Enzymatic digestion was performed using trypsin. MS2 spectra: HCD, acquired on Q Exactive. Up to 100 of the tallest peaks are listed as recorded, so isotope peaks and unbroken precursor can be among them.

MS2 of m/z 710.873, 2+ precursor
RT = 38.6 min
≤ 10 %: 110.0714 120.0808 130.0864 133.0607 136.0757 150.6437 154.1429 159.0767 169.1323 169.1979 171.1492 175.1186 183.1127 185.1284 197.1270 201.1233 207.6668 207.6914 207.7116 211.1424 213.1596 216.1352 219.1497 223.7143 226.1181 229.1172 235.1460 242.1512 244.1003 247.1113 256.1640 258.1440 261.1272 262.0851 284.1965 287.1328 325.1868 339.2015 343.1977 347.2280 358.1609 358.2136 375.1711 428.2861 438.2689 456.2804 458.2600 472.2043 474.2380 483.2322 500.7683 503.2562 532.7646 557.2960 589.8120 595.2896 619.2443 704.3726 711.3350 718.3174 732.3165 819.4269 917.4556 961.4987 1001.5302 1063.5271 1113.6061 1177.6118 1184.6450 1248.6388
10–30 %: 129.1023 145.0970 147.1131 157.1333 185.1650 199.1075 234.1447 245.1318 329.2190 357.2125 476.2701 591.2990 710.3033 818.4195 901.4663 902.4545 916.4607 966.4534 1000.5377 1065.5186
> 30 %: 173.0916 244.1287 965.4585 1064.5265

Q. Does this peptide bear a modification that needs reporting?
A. Yes. Present: oxidation on M6.

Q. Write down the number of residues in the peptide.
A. 13 residues long.

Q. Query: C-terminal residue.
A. It is lysine (K).

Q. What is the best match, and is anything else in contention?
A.
  TAALVM[+15.9949]NIDEISK (confidence 0.99)

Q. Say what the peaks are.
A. y1-H2O (129.10), y1-NH3 (130.09), a2 (145.10), y1 (147.11), int. AL-CO (157.13), b2 (173.09), int. IS-H2O (183.11), int. AL (185.13), int. LV-CO (185.17), int. IS (201.12), int. LV (213.16), a3 (216.14), b3-H2O (226.12), int. ID (229.12), y2 (234.14), y2 13C (235.15), b3 (244.13), b3 13C (245.13), int. VM[+15.9949] (247.11), int. AAL (256.16), int. M[+15.9949]N (262.09), int. ALV (284.20), y3-H2O (329.22), b4-H2O (339.20), y3 (347.23), b4 (357.21), int. IDE (358.16), b4 13C (358.21), int. M[+15.9949]NI (375.17), a5 (428.29), b5-H2O (438.27), b5 (456.28), y4-H2O (458.26), int. NIDE (472.20), int. LVM[+15.9949]N (474.24), y4 (476.27), y8++ (483.23), y9-CH4SO++ (500.77), y9++ (532.76), y5 (591.30), y7 (818.42), y7 13C (819.43), y8-CH4SO (901.47), y8 (965.46), y8 13C (966.45), y9 (1064.53), y10-CH4SO (1113.61), y10 (1177.61), y11-CH4SO (1184.65), y11 (1248.64)

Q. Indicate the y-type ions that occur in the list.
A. y1, y2, y3, y4, y5, y7, y8, y9, y10 and y11.

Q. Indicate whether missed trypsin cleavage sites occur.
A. Missed sites: 0.

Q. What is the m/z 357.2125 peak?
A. m/z 357.2125: b4, the first 4 residues (TAAL), charge 1+.

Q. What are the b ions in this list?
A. b2, b3, b4 and b5.